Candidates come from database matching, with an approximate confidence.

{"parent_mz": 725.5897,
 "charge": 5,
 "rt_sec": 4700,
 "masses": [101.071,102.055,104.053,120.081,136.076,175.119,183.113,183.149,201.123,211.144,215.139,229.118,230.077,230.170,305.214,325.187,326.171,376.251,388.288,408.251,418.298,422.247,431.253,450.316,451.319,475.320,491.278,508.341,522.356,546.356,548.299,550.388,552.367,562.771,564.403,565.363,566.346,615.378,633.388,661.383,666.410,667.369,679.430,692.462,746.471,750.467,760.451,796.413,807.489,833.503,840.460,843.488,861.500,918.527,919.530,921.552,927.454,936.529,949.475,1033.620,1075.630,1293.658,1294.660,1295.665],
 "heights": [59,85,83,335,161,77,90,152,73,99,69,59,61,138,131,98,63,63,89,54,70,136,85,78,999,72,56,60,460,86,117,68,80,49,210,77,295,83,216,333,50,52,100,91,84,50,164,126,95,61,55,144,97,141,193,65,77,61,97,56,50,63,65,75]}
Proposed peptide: (+304.21)-ADGLVTLTPSQDQEASSEVLPINFDGLAK(+304.21)
Conf.: 0.90
Elemental formula: C147[13C]14H261N35[15N]4O54 | Theoretical neutral mass: 3622.9227 Da | Explained intensity: 47% | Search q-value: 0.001 | Residues whose order the peaks leave open: L7-T8, P9-F24, G26-L27
Peaks accounted for: 101.071 -> Q immonium, 102.055 -> E immonium, 120.081 -> F immonium, 305.214 -> tag ion, 325.187 -> internal-PIN, 376.251 -> b1+, 451.319 -> y1+, 491.278 -> b2+, 522.356 -> y2+, 548.299 -> b3+, 633.388 -> a4+, 661.383 -> b4+, 692.462 -> y4+, 760.451 -> b5+, 807.489 -> y5+, 833.503 -> a6+, 843.488 -> b6-H2O+, 861.500 -> b6+, 1075.630 -> b8+

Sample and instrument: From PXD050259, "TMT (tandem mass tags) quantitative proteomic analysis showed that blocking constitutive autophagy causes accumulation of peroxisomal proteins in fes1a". The sample derives from Arabidopsis thaliana. Sample conditions: material: seedlings; medium: MS solid medium. Enzyme used for proteolysis: trypsin. MS/MS on Q Exactive HF, fragmentation by HCD.